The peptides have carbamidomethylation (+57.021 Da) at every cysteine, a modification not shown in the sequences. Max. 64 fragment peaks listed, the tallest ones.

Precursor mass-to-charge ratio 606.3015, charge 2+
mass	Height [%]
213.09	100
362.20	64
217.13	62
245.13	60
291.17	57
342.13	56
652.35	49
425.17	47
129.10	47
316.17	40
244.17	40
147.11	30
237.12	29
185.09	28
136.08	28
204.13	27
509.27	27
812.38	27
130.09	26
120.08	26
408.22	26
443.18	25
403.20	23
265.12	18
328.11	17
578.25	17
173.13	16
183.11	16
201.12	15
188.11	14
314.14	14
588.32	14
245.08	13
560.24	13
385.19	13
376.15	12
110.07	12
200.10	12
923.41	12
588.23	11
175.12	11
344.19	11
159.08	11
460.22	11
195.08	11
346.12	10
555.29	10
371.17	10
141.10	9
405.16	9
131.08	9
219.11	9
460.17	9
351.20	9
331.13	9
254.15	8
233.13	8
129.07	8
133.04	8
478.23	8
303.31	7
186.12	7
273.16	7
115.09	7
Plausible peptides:
- LSAQCPFGGFK: 0.98
Elemental formula: C55H82N14O15S | Theoretical neutral mass: 1210.5805 Da | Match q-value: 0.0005 | From protein: Aldehyde dehydrogenase 1A1 (Aldh1a1, P24549) | Location: 460-470 | Organism: Mus musculus | Precursor neutral mass: 1210.588 Da
Annotated peaks: 147.11 y_1; 351.20 y_3; 408.22 y_4; 555.29 y_5; 652.35 y_6; 812.38 y_7; 201.12 b_2; 129.10 y_1-H2O; 130.09 y_1-NH3; 923.41 y_8-NH3; 183.11 b_2-H2O; 254.15 b_3-H2O; 173.13 a_2; 244.17 a_3; 405.16 int CPF; 120.08 F immonium; 133.04 C(cam) immonium

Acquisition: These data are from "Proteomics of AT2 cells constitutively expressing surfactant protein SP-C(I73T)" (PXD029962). The sample under study is from Mus musculus. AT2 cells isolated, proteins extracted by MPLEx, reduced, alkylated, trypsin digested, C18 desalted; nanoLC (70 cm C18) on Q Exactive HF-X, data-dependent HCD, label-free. Conditions of this sample: strain: C57BL/6J; material: isolated lung alveolar type 2 cells; genotype: wild type (WT/CreERT). Digestion: trypsin. Fragmentation method: HCD.